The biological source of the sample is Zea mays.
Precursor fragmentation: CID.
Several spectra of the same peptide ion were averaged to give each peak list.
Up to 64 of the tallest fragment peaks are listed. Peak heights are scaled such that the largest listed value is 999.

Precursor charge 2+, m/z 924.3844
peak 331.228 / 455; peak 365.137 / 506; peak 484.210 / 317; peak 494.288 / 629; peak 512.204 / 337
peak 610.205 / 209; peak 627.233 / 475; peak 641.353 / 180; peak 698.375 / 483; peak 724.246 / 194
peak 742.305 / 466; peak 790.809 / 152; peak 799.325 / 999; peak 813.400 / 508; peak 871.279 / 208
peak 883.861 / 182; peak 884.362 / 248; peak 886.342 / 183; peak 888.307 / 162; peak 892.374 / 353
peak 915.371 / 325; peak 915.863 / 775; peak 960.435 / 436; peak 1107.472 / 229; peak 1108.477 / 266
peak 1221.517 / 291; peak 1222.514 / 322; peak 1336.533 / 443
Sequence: SYNFDNM[Oxidation]M[Oxidation]DGFYIAK
Probability: 99%
Theoretical neutral mass: 1846.7542 Da
Protein: Ribulose bisphosphate carboxylase/oxygenase activase, chloroplastic (RCA1, Q9ZT00)
Taxon: Zea mays
Peaks accounted for:
peak 331.228 / 455 <y3>; peak 365.137 / 506 <b3>; peak 484.210 / 317 <a4>; peak 494.288 / 629 <y4>; peak 512.204 / 337 <b4>
peak 610.205 / 209 <b5-NH3>; peak 627.233 / 475 <b5>; peak 641.353 / 180 <y5>; peak 698.375 / 483 <y6>; peak 724.246 / 194 <b6-NH3>
peak 742.305 / 466 <y12(2+)>; peak 790.809 / 152 <y13-NH3(2+)>; peak 799.325 / 999 <y13(2+)>; peak 813.400 / 508 <y7>; peak 871.279 / 208 <b7-NH3>
peak 883.861 / 182 <?>; peak 884.362 / 248 <?>; peak 886.342 / 183 <?>; peak 888.307 / 162 <b7>; peak 892.374 / 353 <precursor-CH4SO(2+)>
peak 915.371 / 325 <precursor-H2O(2+)>; peak 915.863 / 775 <precursor-NH3(2+)>; peak 960.435 / 436 <y8>; peak 1107.472 / 229 <y9>; peak 1108.477 / 266 <y9 13C>
peak 1221.517 / 291 <y10>; peak 1222.514 / 322 <y10 13C>; peak 1336.533 / 443 <y11>